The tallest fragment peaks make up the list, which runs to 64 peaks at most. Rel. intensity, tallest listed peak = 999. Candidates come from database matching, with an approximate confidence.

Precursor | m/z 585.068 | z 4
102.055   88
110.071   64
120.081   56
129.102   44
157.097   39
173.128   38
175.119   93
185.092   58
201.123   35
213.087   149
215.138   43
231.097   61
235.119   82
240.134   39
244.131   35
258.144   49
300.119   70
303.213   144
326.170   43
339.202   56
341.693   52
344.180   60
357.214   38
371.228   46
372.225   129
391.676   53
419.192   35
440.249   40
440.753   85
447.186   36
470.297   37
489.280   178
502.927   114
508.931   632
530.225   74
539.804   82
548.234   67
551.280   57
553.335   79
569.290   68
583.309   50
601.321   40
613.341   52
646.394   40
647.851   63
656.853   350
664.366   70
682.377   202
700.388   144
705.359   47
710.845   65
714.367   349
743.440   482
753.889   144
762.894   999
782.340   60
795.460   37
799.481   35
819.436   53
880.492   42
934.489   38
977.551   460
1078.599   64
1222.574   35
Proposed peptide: VGSILTELPDSFTPHPTLEKR
Match confidence: 0.99
Mods: none
Chemical formula: C105H169N27O33
Share of listed intensity explained: 88%
Cleavages seen: 16 of 20
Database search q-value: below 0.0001
Source protein: oxoglutarate dehydrogenase (succinyl-transferring) (Amuc_1693, B2UM67)
Residues whose order the peaks leave open: V1-G2, T6-E7, T17-E19
Fragment annotation: 102.055 immonium E | 110.071 immonium H | 120.081 immonium F | 129.102 a2 | 157.097 b2 | 173.128 internal SI-CO | 175.119 y1 | 185.092 internal PD-CO | 201.123 internal SI | 213.087 internal PD | 215.138 internal LT | 231.097 internal TE | 235.119 internal PH | 240.134 internal EK-H2O | 244.131 b3 | 258.144 internal EK | 300.119 internal PDS | 303.213 y2 | 326.170 internal LPD | 339.202 b4-H2O | 344.180 internal LTE | 357.214 b4 | 371.228 internal LEK | 372.225 y6++ | 440.753 y7++ | 447.186 internal PDSF | 470.297 b5 | 489.280 y8++ | 508.931 y13+++ | 539.804 y9++ | 548.234 internal PDSFT | 553.335 b6-H2O | 613.341 y10++ | 646.394 y5 | 647.851 y11-H2O++ | 656.853 y11++ | 682.377 b7-H2O | 700.388 b7 | 705.359 y12-H2O++ | 714.367 y12++ | 743.440 y6 | 753.889 y13-H2O++ | 762.894 y13++ | 795.460 b8-H2O | 819.436 y14++ | 880.492 y7 | 934.489 y16++ | 977.551 y8 | 1078.599 y9

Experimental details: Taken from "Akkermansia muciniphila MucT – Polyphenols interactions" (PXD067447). Species of origin: Akkermansia muciniphila ATCC BAA-835. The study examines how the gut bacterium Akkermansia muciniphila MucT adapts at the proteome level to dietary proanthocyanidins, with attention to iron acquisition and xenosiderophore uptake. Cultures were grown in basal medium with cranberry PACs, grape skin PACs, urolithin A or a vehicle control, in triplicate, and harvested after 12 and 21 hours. Experimental condition: strain: MucT (ATCC BAA-835); material: cells; medium: basal medium; treatment: vehicle control; time: 12 h. Digestion was done with trypsin. Instrument used: Orbitrap Exploris 480. Fragmentation used: HCD.